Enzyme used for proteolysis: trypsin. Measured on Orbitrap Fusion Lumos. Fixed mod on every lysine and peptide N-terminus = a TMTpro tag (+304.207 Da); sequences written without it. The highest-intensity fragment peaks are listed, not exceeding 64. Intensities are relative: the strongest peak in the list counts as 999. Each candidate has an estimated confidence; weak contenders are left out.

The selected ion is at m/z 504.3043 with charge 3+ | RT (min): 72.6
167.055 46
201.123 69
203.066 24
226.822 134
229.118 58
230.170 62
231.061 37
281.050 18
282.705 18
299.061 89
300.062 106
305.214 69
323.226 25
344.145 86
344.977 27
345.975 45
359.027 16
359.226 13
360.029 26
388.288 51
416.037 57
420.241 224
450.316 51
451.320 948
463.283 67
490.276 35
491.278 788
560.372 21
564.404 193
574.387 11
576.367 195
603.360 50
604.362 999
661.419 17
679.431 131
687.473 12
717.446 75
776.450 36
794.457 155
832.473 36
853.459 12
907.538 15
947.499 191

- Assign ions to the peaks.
  int(ID-CO): 201.123
int(DD-CO): 203.066
int(ID): 229.118
int(DD): 231.061
y(2)++: 282.705
tag ion: 305.214
int(IDD): 344.145
b(1): 420.241
y(1): 451.320
a(2): 463.283
b(2): 491.278
y(2): 564.404
a(3): 576.367
b(3): 604.362
y(3)-H2O: 661.419
y(3): 679.431
b(4): 717.446
y(4)-H2O: 776.450
y(4): 794.457
b(5): 832.473
y(5): 907.538
b(6): 947.499

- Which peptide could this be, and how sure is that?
  DAIIDDLK (99%)